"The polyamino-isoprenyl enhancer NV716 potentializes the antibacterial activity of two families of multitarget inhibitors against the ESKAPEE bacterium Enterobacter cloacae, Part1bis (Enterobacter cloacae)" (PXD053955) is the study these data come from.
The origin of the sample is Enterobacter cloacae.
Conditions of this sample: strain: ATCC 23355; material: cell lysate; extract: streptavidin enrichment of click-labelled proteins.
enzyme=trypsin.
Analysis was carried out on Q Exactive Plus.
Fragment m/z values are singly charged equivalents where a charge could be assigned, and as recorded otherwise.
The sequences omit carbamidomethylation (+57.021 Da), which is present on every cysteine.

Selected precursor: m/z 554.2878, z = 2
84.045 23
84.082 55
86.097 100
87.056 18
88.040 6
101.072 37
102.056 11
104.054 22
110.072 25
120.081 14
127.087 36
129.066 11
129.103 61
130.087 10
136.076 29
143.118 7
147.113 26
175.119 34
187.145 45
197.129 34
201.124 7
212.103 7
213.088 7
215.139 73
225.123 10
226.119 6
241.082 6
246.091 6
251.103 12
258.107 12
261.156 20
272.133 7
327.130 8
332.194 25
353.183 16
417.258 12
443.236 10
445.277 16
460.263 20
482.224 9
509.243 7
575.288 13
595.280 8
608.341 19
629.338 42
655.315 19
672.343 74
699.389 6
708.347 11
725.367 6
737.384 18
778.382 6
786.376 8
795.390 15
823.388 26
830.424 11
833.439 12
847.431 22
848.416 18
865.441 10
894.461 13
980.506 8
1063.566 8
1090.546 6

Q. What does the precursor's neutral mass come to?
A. Taking the proton mass 1.00728 off the m/z and then multiplying by 2 gives 1106.561 Da.

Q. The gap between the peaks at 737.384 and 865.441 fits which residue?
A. Delta = 128.057; match: glutamine (Q) (residue mass 128.059).

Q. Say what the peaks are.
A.
86.097 imm. L/I
215.139 a2
129.103 y1-H2O
84.082 imm. K-NH3
101.072 imm. Q
136.076 imm. Y
147.113 y1
332.194 y3
84.045 imm. E-H2O
261.156 y2
608.341 y5
848.416 y7-NH3
737.384 y6
87.056 imm. N
445.277 y4
353.183 b3-H2O
102.056 a1
865.441 y7
225.123 b2-H2O
130.087 y1-NH3
482.224 b4-H2O

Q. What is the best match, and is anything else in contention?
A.
1. EIQEYLANK - 99%

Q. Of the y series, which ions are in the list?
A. y1, y2, y3, y4, y5, y6 and y7.

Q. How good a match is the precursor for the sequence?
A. Calculated m/z: 554.2877; error: +0.2 ppm.

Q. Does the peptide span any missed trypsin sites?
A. None.